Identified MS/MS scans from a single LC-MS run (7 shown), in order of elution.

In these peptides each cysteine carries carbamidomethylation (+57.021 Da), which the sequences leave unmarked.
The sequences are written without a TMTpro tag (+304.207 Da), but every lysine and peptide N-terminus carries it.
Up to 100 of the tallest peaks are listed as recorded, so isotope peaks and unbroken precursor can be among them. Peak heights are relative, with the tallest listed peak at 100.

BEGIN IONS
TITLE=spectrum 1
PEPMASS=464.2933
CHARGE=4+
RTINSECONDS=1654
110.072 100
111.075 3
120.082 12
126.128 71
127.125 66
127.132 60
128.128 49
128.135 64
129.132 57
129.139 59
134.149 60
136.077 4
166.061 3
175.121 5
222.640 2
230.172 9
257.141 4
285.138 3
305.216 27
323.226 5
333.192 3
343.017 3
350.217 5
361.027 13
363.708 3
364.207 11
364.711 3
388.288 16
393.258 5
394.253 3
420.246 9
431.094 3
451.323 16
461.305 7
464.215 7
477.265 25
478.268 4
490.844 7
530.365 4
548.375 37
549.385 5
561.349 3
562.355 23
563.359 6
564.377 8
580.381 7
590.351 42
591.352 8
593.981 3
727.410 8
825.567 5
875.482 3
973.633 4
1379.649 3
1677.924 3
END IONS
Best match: DGIHFKPK
Conf.: 0.99
Other contenders: -
Precursor mass error: +5.2 ppm
Share of listed intensity explained: 87%
Backbone bonds with an ion: 7 of 7
Order not shown by the fragments: none
What each peak is: 110.072 = immonium H; 111.075 = immonium H 13C; 120.082 = immonium F; 126.128 = reporter; 127.125 = reporter; 127.132 = reporter; 128.128 = reporter; 128.135 = reporter; 129.132 = reporter; 129.139 = reporter; 134.149 = reporter; 257.141 = HF-CO internal; 285.138 = HF internal; 305.216 = tag ion; 364.207 = b(4)²⁺; 364.711 = b(4)²⁺ 13C; 420.246 = b(1); 451.323 = y(1); 477.265 = b(2); 478.268 = b(2) 13C; 490.844 = y(3)²⁺; 530.365 = y(2)-H2O; 548.375 = y(2); 562.355 = a(3); 563.359 = a(3) 13C; 564.377 = y(4)²⁺; 580.381 = FK internal; 590.351 = b(3); 591.352 = b(3) 13C; 727.410 = b(4)

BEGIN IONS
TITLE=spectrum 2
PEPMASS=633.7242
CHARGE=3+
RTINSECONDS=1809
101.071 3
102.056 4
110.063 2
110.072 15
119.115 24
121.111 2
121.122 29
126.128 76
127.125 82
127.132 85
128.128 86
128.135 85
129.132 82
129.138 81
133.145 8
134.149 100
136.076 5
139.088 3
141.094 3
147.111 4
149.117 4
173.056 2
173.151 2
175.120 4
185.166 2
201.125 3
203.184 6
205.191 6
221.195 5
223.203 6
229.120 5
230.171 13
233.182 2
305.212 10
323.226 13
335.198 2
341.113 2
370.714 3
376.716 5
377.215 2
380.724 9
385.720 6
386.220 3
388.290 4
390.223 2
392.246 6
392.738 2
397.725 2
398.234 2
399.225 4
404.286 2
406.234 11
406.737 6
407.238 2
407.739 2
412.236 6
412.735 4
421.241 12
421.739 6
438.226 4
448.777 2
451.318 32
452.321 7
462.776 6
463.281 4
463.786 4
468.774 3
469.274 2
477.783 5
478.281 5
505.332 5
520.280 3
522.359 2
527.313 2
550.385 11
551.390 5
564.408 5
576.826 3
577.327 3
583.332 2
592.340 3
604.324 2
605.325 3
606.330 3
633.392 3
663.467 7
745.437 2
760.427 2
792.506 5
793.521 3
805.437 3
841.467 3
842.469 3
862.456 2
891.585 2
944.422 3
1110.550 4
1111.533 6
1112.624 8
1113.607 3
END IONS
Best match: SLLLDVLAARRDPR
Conf.: 0.90
Other contenders: -
Precursor mass error: +6.4 ppm
Share of listed intensity explained: 68%
Backbone bonds with an ion: 7 of 13
Source protein: ATP-binding cassette sub-family G member 3 (Abcg3, Q99P81)
Position in protein: 87-100
Order not shown by the fragments: L3-D5, A9-P13
What each peak is: 126.128 = reporter; 127.125 = reporter; 127.132 = reporter; 128.128 = reporter; 128.135 = reporter; 129.132 = reporter; 129.138 = reporter; 133.145 = reporter; 134.149 = reporter; 175.120 = y(1); 305.212 = tag ion; 376.716 = y(6)-H2O²⁺; 377.215 = y(6)-H2O²⁺ 13C; 385.720 = y(6)²⁺; 386.220 = y(6)²⁺ 13C; 392.246 = b(1); 412.236 = y(7)-H2O²⁺; 412.735 = y(7)-H2O²⁺ 13C; 421.241 = y(7)²⁺; 421.739 = y(7)²⁺ 13C; 468.774 = y(8)-H2O²⁺; 469.274 = y(8)-H2O²⁺ 13C; 477.783 = y(8)²⁺; 478.281 = y(8)²⁺ 13C; 505.332 = b(2); 527.313 = y(9)²⁺; 745.437 = y(13)-H2O²⁺; 841.467 = y(7); 842.469 = y(7) 13C

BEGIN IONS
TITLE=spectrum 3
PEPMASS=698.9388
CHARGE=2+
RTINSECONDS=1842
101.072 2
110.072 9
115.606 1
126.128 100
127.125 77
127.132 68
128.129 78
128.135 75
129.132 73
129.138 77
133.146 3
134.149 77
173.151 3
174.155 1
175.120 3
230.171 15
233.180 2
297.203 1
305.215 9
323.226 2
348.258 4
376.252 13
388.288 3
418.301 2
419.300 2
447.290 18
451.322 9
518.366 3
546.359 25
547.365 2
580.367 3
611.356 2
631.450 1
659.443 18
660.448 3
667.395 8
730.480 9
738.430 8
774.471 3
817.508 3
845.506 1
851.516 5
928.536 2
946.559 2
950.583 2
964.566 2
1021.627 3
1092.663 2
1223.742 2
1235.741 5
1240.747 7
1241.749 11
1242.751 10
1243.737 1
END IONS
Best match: AAVLASEK
Conf.: 0.99
Other contenders: -
Precursor mass error: +3.4 ppm
Share of listed intensity explained: 90%
Backbone bonds with an ion: 7 of 7
Source protein: Choline O-acetyltransferase (Chat, Q03059)
Position in protein: 482-489
Order not shown by the fragments: none
What each peak is: 126.128 = reporter; 127.125 = reporter; 127.132 = reporter; 128.129 = reporter; 128.135 = reporter; 129.132 = reporter; 129.138 = reporter; 133.146 = reporter; 134.149 = reporter; 305.215 = tag ion; 348.258 = a(1); 376.252 = b(1); 447.290 = b(2); 451.322 = y(1); 518.366 = a(3); 546.359 = b(3); 547.365 = b(3) 13C; 580.367 = y(2); 631.450 = a(4); 659.443 = b(4); 660.448 = b(4) 13C; 667.395 = y(3); 730.480 = b(5); 738.430 = y(4); 817.508 = b(6); 851.516 = y(5); 928.536 = b(7)-H2O; 946.559 = b(7); 950.583 = y(6); 1021.627 = y(7)

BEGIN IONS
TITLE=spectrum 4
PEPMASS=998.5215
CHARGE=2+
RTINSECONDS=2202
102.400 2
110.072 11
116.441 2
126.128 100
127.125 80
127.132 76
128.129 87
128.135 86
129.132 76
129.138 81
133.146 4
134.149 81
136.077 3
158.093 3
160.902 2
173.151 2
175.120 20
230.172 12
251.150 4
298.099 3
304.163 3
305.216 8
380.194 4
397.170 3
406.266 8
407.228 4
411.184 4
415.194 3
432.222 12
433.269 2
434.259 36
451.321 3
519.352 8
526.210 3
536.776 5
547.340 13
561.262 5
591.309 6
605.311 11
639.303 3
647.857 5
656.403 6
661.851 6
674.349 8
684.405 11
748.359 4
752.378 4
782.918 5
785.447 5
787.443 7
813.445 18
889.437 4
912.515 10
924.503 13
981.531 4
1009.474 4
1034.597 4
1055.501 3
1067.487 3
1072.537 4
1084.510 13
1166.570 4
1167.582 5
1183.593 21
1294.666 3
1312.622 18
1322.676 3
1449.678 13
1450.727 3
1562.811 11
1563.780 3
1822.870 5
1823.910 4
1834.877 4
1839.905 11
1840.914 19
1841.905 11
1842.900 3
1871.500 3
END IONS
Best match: ELHEVCHLLEQER
Conf.: 0.99
Other contenders: -
Precursor mass error: +5.8 ppm
Share of listed intensity explained: 87%
Backbone bonds with an ion: 12 of 12
Source protein: Rab GTPase-binding effector protein 1 (Rabep1, O35551)
Position in protein: 258-270
Order not shown by the fragments: none
What each peak is: 110.072 = immonium H; 126.128 = reporter; 127.125 = reporter; 127.132 = reporter; 128.129 = reporter; 128.135 = reporter; 129.132 = reporter; 129.138 = reporter; 133.146 = reporter; 134.149 = reporter; 158.093 = y(1)-NH3; 175.120 = y(1); 251.150 = LH internal; 298.099 = CH internal; 304.163 = y(2); 305.216 = tag ion; 380.194 = LHE internal; 406.266 = a(1); 411.184 = CHL internal; 415.194 = y(3)-NH3; 432.222 = y(3); 434.259 = b(1); 519.352 = a(2); 526.210 = HEVC internal; 536.776 = b(6)²⁺; 547.340 = b(2); 561.262 = y(4); 605.311 = b(7)²⁺; 656.403 = a(3); 661.851 = b(8)²⁺; 674.349 = y(5); 684.405 = b(3); 782.918 = b(10)²⁺; 785.447 = a(4); 787.443 = y(6); 813.445 = b(4); 912.515 = b(5); 924.503 = y(7); 1067.487 = y(8)-NH3; 1072.537 = b(6); 1084.510 = y(8); 1166.570 = y(9)-NH3; 1167.582 = y(9)-NH3 13C; 1183.593 = y(9); 1312.622 = y(10); 1322.676 = b(8); 1449.678 = y(11); 1562.811 = y(12)

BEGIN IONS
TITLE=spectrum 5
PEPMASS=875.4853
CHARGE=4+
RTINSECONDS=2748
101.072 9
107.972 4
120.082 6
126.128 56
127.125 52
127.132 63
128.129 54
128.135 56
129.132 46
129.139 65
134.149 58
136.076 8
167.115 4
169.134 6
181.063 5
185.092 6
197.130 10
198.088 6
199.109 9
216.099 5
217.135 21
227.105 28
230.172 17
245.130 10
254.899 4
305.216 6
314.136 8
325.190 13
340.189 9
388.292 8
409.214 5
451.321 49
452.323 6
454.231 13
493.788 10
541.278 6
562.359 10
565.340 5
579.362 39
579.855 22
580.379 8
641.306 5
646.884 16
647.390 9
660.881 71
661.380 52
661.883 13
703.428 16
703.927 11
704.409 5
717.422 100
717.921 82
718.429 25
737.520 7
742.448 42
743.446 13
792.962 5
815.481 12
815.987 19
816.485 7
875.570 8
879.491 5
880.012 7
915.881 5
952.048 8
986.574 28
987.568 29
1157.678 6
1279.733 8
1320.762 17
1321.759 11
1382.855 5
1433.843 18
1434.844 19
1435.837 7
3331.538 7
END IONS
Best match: KYQEYIPVQSGASPELNPFYQK
Conf.: 0.90
Other contenders: -
Precursor mass error: +3.0 ppm
Share of listed intensity explained: 82%
Backbone bonds with an ion: 8 of 21
Source protein: ATP-dependent RNA helicase DHX29 (Dhx29, Q6PGC1)
Position in protein: 806-827
Order not shown by the fragments: Y2-E4, P7-V8, Q9-N17, P18-F19, Y20-Q21
What each peak is: 101.072 = immonium Q; 120.082 = immonium F; 126.128 = reporter; 127.125 = reporter; 127.132 = reporter; 128.129 = reporter; 128.135 = reporter; 129.132 = reporter; 129.139 = reporter; 134.149 = reporter; 136.076 = immonium Y; 169.134 = PV-CO internal; 185.092 = SP internal; 197.130 = PV internal; 198.088 = QS-H2O internal; 199.109 = PE-CO internal; 216.099 = QS internal; 217.135 = PF-CO internal; 227.105 = PE internal; 245.130 = PF internal; 305.216 = tag ion; 314.136 = SPE internal; 325.190 = PVQ internal; 340.189 = PEL internal; 451.321 = y(1); 452.323 = y(1) 13C; 454.231 = PELN internal; 493.788 = y(5)²⁺; 562.359 = y(2)-NH3; 660.881 = b(5)²⁺; 661.380 = b(5)²⁺ 13C; 661.883 = b(5)²⁺ 13C2; 717.422 = b(6)²⁺; 717.921 = b(6)²⁺ 13C; 718.429 = b(6)²⁺ 13C2; 737.520 = b(1); 742.448 = y(3); 743.446 = y(3) 13C; 815.481 = b(8)²⁺; 815.987 = b(8)²⁺ 13C; 816.485 = b(8)²⁺ 13C2; 986.574 = y(5); 1157.678 = b(4); 1320.762 = b(5); 1321.759 = b(5) 13C; 1433.843 = b(6); 1434.844 = b(6) 13C; 1435.837 = b(6) 13C2

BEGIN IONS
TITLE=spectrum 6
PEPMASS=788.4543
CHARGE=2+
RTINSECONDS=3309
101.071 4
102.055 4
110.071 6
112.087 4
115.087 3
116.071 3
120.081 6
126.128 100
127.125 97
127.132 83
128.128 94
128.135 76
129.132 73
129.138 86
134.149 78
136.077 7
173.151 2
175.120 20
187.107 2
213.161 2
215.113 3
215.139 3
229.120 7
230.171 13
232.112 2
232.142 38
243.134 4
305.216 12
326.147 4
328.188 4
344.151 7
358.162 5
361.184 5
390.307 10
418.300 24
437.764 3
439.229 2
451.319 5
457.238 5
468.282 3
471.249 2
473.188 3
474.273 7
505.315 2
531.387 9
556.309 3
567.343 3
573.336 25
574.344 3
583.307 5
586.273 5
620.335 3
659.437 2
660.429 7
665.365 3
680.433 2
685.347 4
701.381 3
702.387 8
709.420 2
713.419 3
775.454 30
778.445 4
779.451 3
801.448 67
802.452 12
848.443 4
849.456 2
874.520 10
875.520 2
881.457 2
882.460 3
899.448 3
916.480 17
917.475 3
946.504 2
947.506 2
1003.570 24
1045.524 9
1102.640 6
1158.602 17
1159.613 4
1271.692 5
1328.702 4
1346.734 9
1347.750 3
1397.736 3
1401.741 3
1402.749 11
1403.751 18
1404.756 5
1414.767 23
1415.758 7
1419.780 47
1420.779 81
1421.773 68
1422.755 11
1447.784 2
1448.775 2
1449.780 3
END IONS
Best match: LLEDVEVLEGR
Conf.: 0.99
Other contenders: -
Precursor mass error: +6.4 ppm
Share of listed intensity explained: 72%
Backbone bonds with an ion: 10 of 10
Source protein: Striated muscle-specific serine/threonine-protein kinase (Speg, Q62407)
Position in protein: 1074-1084
Order not shown by the fragments: none
What each peak is: 102.055 = immonium E; 112.087 = immonium R-NH3; 126.128 = reporter; 127.125 = reporter; 127.132 = reporter; 128.128 = reporter; 128.135 = reporter; 129.132 = reporter; 129.138 = reporter; 134.149 = reporter; 175.120 = y(1); 213.161 = VL internal; 215.113 = y(2)-NH3; 215.139 = LE-CO internal; 229.120 = VE internal; 232.142 = y(2); 243.134 = LE internal; 305.216 = tag ion; 328.188 = VEV internal; 358.162 = LED internal; 361.184 = y(3); 390.307 = a(1); 418.300 = b(1); 457.238 = y(4)-NH3; 471.249 = EVLE internal; 473.188 = EDVE internal; 474.273 = y(4); 531.387 = b(2); 556.309 = y(5)-NH3; 573.336 = y(5); 574.344 = y(5) 13C; 660.429 = b(3); 685.347 = y(6)-NH3; 702.387 = y(6); 775.454 = b(4); 801.448 = y(7); 802.452 = y(7) 13C; 874.520 = b(5); 875.520 = b(5) 13C; 899.448 = y(8)-NH3; 916.480 = y(8); 917.475 = y(8) 13C; 1003.570 = b(6); 1045.524 = y(9); 1102.640 = b(7); 1158.602 = y(10); 1159.613 = y(10) 13C

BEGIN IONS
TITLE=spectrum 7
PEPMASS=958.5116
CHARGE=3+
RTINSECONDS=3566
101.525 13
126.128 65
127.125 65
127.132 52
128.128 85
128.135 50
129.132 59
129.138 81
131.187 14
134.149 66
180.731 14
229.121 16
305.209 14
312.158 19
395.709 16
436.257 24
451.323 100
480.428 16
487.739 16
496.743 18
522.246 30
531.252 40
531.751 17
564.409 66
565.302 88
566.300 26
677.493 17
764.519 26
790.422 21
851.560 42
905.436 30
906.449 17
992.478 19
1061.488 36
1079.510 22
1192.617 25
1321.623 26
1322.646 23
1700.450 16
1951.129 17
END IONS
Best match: MEPQDSSLEICVESLSSLLK
Conf.: 0.99
Other contenders: -
Precursor mass error: +2.5 ppm
Share of listed intensity explained: 77%
Backbone bonds with an ion: 12 of 19
Source protein: E3 ubiquitin-protein ligase HECTD1 (Hectd1, Q69ZR2)
Position in protein: 177-196
Order not shown by the fragments: P3-Q4, L8-E9, I10-L15
What each peak is: 126.128 = reporter; 127.125 = reporter; 127.132 = reporter; 128.128 = reporter; 128.135 = reporter; 129.132 = reporter; 129.138 = reporter; 134.149 = reporter; 229.121 = VE internal; 436.257 = b(1); 451.323 = y(1); 564.409 = y(2); 565.302 = b(2); 566.300 = b(2) 13C; 677.493 = y(3); 764.519 = y(4); 790.422 = b(4); 851.560 = y(5); 905.436 = b(5); 992.478 = b(6); 1061.488 = b(7)-H2O; 1079.510 = b(7); 1321.623 = b(9)

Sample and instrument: Organism(s): Mus musculus. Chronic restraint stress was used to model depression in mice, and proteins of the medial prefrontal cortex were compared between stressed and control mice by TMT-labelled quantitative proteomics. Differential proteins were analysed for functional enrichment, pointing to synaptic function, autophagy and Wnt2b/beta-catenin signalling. Enzymatic digestion was performed using trypsin. Data acquired on Orbitrap Fusion Lumos.